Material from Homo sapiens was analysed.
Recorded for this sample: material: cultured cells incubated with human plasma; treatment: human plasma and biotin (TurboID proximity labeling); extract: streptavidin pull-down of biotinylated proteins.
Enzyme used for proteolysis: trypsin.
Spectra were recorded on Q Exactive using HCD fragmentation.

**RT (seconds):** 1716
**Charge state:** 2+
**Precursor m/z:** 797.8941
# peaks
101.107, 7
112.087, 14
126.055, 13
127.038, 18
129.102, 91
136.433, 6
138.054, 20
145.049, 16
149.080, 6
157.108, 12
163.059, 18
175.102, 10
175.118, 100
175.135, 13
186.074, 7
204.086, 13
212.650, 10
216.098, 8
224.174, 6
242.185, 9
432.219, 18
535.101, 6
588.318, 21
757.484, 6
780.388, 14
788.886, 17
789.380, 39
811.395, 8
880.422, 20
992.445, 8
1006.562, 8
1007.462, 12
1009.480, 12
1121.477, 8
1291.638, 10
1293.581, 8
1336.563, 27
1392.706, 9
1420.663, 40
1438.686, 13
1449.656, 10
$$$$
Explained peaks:
175.118	y1 +R
432.219	y3 +QE
588.318	y4 +R
880.422	y6 +YE
242.185	b2 +KL
1007.462	b8
1420.663	b11 +RQE
157.108	y1-H2O
992.445	y7-NH3
1121.477	y8-NH3
1336.563	y10-NH3
1449.656	y11-NH3
224.174	b2-H2O
101.107	a1
788.886	precursor-H2O++
789.380	precursor-NH3++
216.098	int SQ
112.087	Imm-R-NH3
Proposed peptides: {"KLSQEEYERQER": 0.99}
Mods: none
Share of listed intensity explained: 53%
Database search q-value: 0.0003
Protein match: Transport and Golgi organization protein 1 homolog (MIA3, Q5JRA6)
Taxon: Homo sapiens